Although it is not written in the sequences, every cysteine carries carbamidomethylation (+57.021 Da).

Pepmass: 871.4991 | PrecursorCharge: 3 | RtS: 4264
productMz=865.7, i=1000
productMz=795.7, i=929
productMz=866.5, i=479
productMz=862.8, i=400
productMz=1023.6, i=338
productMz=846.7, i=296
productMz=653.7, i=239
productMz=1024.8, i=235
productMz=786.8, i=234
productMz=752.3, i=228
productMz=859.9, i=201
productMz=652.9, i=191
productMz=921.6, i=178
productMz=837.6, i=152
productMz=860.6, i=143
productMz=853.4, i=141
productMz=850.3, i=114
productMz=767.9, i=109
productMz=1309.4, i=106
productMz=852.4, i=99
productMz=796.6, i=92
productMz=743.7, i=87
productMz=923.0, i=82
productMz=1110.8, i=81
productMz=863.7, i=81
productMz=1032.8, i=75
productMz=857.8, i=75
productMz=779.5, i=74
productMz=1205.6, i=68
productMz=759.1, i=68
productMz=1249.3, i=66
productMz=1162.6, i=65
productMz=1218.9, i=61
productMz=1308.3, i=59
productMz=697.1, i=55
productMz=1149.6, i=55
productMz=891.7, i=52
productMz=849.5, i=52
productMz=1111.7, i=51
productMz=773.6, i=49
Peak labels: 921.6: y9; 652.9: y13^2; 752.3: y15^2 +PT; 795.7: y16^2 +S; 852.4: y17^2 +I; 1023.6: b9; 1110.8: b10 +S; 767.9: b14^2; 846.7: b16^2 +GT; 1205.6: b23^2; 779.5: b7-H2O; 837.6: b16-H2O^2; 865.7: precursor-H2O^3; 1111.7: b10 13C
Ranking:
- FVNDLHALISPTPQGTPLPLALLGK (highly likely)
Molecular formula: C122H198N30O33; Theoretical neutral mass: 2611.4738 Da; Mass error: +0.7 ppm; Share of listed intensity explained: 53%; Stretches of unproven order: F1-L8, P11-T12, P13-Q14, G15-T16, P17-L23, G24-K25

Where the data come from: Conditions of this sample: organism: Glycine max (soybean). Protease used: trypsin. Tandem mass spectra were obtained on LTQ Orbitrap. Fragment m/z values are accurate only to about 0.5.